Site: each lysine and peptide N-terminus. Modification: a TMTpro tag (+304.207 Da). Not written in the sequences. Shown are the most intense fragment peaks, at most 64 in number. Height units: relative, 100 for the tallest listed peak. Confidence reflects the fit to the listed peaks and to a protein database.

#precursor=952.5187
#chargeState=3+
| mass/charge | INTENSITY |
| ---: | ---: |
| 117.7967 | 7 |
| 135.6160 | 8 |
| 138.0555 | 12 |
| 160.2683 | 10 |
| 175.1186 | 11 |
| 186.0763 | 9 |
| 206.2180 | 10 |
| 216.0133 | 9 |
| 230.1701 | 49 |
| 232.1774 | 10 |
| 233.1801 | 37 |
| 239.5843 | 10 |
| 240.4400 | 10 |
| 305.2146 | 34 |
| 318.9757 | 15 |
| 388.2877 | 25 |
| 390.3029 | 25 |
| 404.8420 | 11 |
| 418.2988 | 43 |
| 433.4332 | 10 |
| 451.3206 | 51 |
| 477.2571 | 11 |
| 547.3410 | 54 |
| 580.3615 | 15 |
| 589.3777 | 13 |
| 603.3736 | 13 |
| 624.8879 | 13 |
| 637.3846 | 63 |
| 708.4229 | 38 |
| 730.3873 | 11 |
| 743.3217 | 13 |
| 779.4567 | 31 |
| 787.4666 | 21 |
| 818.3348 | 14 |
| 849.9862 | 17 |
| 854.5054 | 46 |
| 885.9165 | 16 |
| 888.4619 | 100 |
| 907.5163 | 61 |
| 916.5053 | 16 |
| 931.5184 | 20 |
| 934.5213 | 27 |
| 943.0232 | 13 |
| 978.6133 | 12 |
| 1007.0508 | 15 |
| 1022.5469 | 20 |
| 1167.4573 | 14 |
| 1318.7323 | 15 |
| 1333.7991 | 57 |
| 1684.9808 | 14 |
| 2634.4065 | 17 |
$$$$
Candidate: LEPEKQPM[Oxidation]NAADGAAAGEK
Confidence: likely
Alternatives: LEPEKQP[Oxidation]MNAADGAAAGEK - long shot
Protein match: Amino acid transporter heavy chain SLC3A2 (Slc3a2, P10852); Precursor neutral mass: 2854.534 Da
Matched peaks (first sequence):
whole tag	305.2146
a1	390.3029
b1	418.2988
y1	451.3206
b2	547.3410
y2	580.3615
b5^2	603.3736
y3	637.3846
y4	708.4229
y5	779.4567
int. PEKQ	787.4666
y7	907.5163
y8	1022.5469
b6	1333.7991

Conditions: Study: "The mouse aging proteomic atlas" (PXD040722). The sample derives from Mus musculus. enzyme=trypsin. Spectra from Orbitrap Fusion Lumos.